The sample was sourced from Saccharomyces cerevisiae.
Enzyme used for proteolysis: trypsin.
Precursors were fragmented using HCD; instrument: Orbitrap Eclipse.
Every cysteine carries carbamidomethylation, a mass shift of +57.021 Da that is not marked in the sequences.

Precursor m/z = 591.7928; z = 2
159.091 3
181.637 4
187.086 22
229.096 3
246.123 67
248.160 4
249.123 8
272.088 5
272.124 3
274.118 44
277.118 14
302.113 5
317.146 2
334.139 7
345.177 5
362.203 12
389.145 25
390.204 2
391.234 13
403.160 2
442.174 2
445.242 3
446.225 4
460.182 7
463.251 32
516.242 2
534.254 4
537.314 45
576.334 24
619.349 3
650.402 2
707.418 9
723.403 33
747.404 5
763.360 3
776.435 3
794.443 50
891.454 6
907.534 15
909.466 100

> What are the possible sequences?
SWDAFITNTK - firm

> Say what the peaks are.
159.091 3 imm(W)
181.637 4 unknown
187.086 22 unknown
229.096 3 unknown
246.123 67 a2
248.160 4 y2
249.123 8 unknown
272.088 5 unknown
272.124 3 unknown
274.118 44 b2
277.118 14 unknown
302.113 5 WD internal
317.146 2 TNT internal
334.139 7 DAF internal
345.177 5 y3-NH3
362.203 12 y3
389.145 25 b3
390.204 2 unknown
391.234 13 unknown
403.160 2 unknown
442.174 2 b4-H2O
445.242 3 y4-H2O
446.225 4 y4-NH3
460.182 7 b4
463.251 32 y4
516.242 2 unknown
534.254 4 unknown
537.314 45 unknown
576.334 24 y5
619.349 3 unknown
650.402 2 unknown
707.418 9 unknown
723.403 33 y6
747.404 5 unknown
763.360 3 unknown
776.435 3 y7-H2O
794.443 50 y7
891.454 6 y8-H2O
907.534 15 unknown
909.466 100 y8